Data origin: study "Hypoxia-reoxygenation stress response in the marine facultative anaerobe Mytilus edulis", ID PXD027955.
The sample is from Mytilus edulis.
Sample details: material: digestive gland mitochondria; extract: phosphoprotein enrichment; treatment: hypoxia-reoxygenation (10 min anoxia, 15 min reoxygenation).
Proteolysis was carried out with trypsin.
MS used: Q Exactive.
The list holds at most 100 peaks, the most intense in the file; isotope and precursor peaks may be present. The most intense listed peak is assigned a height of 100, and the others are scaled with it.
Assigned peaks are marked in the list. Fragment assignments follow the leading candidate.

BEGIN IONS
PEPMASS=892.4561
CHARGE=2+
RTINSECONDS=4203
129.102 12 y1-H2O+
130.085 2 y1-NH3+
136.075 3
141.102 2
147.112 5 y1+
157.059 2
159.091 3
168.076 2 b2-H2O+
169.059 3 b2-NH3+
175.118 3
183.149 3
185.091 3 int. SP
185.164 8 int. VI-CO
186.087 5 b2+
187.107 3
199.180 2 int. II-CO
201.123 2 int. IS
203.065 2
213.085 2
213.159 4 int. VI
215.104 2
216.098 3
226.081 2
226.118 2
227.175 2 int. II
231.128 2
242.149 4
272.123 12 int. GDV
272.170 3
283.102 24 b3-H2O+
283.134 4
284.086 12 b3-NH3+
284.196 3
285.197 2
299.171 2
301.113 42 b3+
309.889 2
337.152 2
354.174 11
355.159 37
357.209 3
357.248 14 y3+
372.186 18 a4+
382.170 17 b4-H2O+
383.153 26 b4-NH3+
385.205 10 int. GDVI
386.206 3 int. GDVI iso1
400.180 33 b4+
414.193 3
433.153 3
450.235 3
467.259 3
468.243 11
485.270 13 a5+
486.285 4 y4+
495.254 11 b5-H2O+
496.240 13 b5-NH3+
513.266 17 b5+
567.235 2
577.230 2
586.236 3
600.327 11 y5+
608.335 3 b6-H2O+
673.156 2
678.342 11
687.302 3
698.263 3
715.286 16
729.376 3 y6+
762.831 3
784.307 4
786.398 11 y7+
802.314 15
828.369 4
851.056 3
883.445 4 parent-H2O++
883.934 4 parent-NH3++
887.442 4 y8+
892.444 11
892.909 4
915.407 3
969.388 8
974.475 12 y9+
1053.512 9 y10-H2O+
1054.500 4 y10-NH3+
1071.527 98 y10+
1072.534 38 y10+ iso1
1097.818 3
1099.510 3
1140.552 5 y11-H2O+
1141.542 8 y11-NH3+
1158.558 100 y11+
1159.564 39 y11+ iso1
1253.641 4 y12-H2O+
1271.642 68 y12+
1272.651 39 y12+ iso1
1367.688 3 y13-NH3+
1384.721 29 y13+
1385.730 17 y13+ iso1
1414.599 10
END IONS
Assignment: QGDVIISPSTGENEPIK, probability 99%
Modified residues: none; Backbone bonds with an ion: 14 of 16; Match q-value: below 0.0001; Protein's organism: Mytilus edulis; Measured neutral mass: 1782.898 Da